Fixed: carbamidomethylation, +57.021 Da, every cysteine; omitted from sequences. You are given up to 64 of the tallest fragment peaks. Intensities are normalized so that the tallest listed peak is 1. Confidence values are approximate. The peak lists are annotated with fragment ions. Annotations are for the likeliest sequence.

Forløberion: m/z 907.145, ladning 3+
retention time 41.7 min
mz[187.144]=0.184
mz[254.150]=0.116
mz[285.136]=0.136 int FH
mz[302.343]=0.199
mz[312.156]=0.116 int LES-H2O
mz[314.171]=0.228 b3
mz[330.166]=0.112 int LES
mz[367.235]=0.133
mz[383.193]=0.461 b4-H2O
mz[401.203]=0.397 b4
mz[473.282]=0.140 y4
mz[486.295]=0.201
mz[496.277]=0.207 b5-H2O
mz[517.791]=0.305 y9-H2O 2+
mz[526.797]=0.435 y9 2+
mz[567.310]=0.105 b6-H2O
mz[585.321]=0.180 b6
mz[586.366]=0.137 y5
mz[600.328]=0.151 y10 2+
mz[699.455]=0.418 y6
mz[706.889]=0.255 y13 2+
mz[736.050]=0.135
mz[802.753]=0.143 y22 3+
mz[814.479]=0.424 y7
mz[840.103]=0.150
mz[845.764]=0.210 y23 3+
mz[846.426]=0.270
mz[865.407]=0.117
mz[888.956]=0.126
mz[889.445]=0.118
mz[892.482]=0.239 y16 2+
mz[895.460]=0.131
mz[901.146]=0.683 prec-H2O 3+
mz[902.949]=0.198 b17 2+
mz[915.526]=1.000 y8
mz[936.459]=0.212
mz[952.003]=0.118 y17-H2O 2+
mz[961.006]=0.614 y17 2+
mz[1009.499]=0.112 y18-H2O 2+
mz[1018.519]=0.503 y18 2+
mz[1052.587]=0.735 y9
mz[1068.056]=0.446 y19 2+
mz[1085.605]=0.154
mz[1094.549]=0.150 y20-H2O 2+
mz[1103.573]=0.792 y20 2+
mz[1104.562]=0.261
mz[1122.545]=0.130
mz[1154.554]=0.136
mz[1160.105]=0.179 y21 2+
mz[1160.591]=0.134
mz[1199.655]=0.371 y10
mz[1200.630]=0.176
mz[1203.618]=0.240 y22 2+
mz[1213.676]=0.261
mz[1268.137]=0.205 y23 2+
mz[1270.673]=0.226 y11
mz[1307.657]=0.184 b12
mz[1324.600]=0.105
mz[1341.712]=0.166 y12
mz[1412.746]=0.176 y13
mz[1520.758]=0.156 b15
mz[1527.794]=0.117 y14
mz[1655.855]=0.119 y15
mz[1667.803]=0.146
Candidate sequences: {"ALESIAVDHKQDAAAFHTDLLNIAR": 0.99}
PTMs: none
Neutral mass: 2718.413 Da
Order taken from the database: A1-L2, N22-R25

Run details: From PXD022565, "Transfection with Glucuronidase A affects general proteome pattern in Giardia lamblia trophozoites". The biological material was derived from Giardia duodenalis assemblage B. Sample details: strain: WBC6; material: trophozoites; genotype: wild type (untransfected); medium: modified TYI-S-33. Digestion enzyme: trypsin. Acquisition: HCD on Q Exactive HF.